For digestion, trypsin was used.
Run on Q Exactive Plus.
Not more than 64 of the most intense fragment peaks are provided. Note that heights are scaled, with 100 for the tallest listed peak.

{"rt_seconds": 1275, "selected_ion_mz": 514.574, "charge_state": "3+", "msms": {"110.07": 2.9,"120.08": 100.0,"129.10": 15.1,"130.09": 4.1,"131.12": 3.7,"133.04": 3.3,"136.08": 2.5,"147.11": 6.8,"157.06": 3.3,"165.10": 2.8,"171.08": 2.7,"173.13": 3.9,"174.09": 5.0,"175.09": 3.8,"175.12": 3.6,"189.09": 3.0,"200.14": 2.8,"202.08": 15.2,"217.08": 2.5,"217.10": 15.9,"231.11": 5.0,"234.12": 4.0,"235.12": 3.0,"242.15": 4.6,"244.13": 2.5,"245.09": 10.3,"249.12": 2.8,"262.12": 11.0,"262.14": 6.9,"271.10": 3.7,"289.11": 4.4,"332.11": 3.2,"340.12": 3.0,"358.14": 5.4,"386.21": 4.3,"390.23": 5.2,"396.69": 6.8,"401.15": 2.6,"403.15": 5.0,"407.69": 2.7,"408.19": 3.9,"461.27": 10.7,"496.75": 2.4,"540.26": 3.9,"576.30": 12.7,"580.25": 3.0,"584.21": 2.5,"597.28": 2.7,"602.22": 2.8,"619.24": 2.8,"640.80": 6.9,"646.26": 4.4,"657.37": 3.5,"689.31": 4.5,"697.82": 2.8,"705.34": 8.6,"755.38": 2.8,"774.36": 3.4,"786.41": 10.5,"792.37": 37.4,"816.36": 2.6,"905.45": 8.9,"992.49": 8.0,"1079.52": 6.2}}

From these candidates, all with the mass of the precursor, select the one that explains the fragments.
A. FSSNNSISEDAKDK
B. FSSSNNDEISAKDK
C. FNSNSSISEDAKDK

C; FNSNSSISEDAKDK.

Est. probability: 0.99
Peak assignments: y1 147.11; y2 262.14; y3 390.23; y4 461.27; y5 576.30; y6 705.34; y7 792.37; y7^2 396.69; y8 905.45; y9 992.49; y9^2 496.75; y10 1079.52; y10^2 540.26; y11^2 597.28; y13^2 697.82; b2 262.12; y1-H2O 129.10; y1-NH3 130.09; y2-H2O 244.13; y7-H2O 774.36; b2-NH3 245.09; b6-H2O 619.24; a2 234.12; NS-CO internal 174.09; SE-CO internal 189.09; AK internal 200.14; NS internal 202.08; SE internal 217.08; SNS-H2O internal 271.10; SNS internal 289.11; SED internal 332.11; immonium F 120.08